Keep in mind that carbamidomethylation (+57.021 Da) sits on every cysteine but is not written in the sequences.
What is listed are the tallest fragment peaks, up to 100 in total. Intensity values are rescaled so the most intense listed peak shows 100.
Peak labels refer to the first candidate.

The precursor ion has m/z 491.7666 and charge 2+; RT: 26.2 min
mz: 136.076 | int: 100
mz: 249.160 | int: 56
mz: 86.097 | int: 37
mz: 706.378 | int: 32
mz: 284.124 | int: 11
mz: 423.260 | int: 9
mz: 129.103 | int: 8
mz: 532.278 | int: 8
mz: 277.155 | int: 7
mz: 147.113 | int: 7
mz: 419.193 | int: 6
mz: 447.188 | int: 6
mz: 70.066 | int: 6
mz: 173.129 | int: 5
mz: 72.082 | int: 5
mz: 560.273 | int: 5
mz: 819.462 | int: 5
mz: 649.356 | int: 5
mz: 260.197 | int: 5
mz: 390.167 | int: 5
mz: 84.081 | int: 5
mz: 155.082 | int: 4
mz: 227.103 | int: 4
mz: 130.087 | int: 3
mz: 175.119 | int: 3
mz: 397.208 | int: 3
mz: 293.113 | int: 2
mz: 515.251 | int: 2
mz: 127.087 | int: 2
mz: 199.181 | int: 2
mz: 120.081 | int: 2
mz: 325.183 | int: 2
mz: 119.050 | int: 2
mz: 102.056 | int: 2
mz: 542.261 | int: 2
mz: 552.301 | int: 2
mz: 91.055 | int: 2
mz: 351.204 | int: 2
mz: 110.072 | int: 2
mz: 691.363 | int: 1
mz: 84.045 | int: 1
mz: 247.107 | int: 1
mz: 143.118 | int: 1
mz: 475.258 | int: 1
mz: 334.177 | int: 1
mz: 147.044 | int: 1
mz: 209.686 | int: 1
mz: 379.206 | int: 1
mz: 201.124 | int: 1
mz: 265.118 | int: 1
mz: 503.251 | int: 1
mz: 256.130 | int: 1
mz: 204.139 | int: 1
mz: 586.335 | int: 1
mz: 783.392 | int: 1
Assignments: 70.066 = imm. P, 84.045 = imm. E-H2O, 84.081 = imm. K-NH3, 86.097 = imm. L/I, 102.056 = imm. E, 127.087 = int(GP-CO), 129.103 = y1-H2O, 130.087 = y1-NH3, 136.076 = imm. Y, 147.113 = y1, 155.082 = int(GP), 227.103 = int(PE), 249.160 = a2, 260.197 = y2, 265.118 = int(EY-CO), 277.155 = b2, 284.124 = int(GPE), 293.113 = int(EY), 325.183 = y5²⁺, 334.177 = b3, 390.167 = int(PEY), 397.208 = int(LGPE), 423.260 = y3, 447.188 = int(GPEY), 503.251 = int(PEYL), 532.278 = a5, 542.261 = b5-H2O, 552.301 = y4, 560.273 = b5, 649.356 = y5, 706.378 = y6, 819.462 = y7
Best match: YLGPEYLK
P(correct): 0.99
Intensity explained: 88%
Cleavages seen: 7 of 7
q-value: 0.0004

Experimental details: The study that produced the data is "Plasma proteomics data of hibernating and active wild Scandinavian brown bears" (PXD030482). Material from Ursus arctos arctos was analysed. Conditions of this sample: material: blood plasma (EDTA); extract: 50K MWCO filter permeate. The proteins had been digested by trypsin. Instrument: Q Exactive HF; fragmentation: HCD.